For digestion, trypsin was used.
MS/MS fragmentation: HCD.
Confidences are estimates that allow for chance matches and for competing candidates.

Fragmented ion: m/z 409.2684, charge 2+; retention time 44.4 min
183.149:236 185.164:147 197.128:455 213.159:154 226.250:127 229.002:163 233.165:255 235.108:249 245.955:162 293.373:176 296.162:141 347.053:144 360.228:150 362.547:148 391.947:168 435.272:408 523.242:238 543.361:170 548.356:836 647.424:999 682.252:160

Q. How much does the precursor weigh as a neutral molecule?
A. Applying (m/z − 1.00728) × 2 yields 816.522 Da.

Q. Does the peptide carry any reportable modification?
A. No, there is none to report.

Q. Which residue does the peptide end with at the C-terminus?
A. The residue is arginine (R).

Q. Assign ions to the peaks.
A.
435.272	y3
548.356	y4
647.424	y5
360.228	internal-VLF

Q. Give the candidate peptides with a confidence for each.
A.
#1 AVVLFLR 98%